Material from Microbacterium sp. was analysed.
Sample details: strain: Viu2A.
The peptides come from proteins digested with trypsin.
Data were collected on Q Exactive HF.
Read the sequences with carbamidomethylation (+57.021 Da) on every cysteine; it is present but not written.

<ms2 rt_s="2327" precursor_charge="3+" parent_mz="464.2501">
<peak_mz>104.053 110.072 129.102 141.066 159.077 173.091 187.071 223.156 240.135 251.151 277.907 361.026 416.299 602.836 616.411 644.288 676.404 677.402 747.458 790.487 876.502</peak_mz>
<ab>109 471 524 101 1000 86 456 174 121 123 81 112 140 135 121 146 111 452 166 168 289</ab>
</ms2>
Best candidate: DAAEKEMSLIRK [good, 90%]
Mods: none; Elemental formula: C58H103N17O20S; Precursor mass error: -0.1 ppm; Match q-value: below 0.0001; Protein: DNA-directed RNA polymerase subunit beta' (rpoC, A0AAJ5VCT3); Position in protein: 199-210; Observed mass: 1389.728 Da
Fragment matches: y3 = 416.299 | y5 = 616.411 | y6 = 747.458 | y7 = 876.502 | y10^2+ = 602.836 | b2 = 187.071 | b6 = 644.288 | y1-H2O = 129.102 | a2 = 159.077 | imm. M = 104.053